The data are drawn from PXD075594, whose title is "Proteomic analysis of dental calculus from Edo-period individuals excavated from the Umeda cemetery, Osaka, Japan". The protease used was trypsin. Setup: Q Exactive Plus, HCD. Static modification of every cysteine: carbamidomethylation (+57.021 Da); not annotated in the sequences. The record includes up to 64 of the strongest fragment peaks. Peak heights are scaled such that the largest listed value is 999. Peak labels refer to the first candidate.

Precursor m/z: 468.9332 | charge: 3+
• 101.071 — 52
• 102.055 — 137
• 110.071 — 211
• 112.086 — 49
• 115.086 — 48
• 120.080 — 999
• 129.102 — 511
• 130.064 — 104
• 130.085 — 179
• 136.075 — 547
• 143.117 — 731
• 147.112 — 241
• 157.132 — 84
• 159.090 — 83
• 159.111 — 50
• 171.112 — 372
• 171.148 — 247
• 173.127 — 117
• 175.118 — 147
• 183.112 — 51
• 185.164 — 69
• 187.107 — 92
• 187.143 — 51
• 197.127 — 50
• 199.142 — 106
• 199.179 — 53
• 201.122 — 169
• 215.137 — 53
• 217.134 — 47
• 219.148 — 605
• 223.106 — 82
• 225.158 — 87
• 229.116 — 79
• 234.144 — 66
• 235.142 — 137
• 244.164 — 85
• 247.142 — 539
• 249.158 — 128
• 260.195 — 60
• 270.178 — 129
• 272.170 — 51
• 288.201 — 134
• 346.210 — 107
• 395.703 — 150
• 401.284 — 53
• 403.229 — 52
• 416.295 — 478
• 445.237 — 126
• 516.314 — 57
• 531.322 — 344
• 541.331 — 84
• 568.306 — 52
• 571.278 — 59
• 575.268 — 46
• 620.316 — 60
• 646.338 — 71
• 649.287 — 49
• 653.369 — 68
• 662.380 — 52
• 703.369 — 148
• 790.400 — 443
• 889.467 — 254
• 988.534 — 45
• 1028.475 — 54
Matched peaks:
* 147.112 = y1 +K
* 416.295 = y3 +LR
* 531.322 = y4 +N[Deamidated]
* 703.369 = y6 +GD
* 790.400 = y7 +S
* 395.703 = y7++
* 889.467 = y8 +V
* 445.237 = y8++
* 988.534 = y9 +V
* 568.306 = y10++ +F
* 171.112 = b2 +GL
* 270.178 = b3 +V
* 516.314 = b5 +FV
* 129.102 = y1-H2O
* 130.085 = y1-NH3
* 143.117 = a2
* 159.111 = int VS-CO
* 171.148 = int VV-CO
* 187.107 = int VS
* 199.142 = int VV
* 201.122 = int N[Deamidated]L-CO
* 219.148 = int VF-CO
* 229.116 = int N[Deamidated]L
* 247.142 = int VF
* 346.210 = int VFV
* 112.086 = R-NH3 immonium
* 120.080 = F immonium
Peptide call: GLVFVVSGDN[Deamidated]LRK
How sure: 99%
Mods: deamidation on N10 | Chemical formula: C63H105N17O19 | Backbone bonds with an ion: 9 of 12 | Measured neutral mass: 1403.778 Da | Order taken from the database: G1-L2, G8-D9, L11-R12